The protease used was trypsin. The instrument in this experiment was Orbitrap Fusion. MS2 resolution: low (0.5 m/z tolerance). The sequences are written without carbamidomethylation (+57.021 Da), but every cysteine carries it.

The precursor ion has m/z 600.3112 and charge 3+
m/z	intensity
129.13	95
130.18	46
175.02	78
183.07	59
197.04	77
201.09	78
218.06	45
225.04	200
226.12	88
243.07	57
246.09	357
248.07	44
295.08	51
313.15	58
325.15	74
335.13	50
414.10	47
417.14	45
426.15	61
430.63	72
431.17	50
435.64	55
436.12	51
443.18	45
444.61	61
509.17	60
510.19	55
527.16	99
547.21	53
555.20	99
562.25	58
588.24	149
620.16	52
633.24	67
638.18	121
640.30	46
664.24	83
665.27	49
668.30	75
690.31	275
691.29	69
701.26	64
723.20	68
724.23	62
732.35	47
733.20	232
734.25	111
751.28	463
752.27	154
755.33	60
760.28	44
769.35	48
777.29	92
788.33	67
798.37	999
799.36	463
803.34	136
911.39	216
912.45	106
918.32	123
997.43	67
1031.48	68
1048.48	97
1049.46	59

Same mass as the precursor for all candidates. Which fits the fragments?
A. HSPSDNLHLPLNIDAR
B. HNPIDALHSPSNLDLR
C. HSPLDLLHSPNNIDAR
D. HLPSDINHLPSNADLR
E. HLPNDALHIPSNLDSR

Answer: A

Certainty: 0.99
Assigned peaks:
* 175.02 = y1
* 246.09 = y2
* 588.24 = y5
* 701.26 = y6
* 798.37 = y7
* 911.39 = y8
* 1048.48 = y9
* 225.04 = b2
* 638.18 = b6
* 751.28 = b7
* 444.61 = b8++
* 777.29 = b14++
* 1031.48 = y9-NH3
* 620.16 = b6-H2O
* 733.20 = b7-H2O
* 197.04 = a2
* 752.27 = b7 M+1
* 799.36 = y7 M+1
* 912.45 = y8 M+1
* 1049.46 = y9 M+1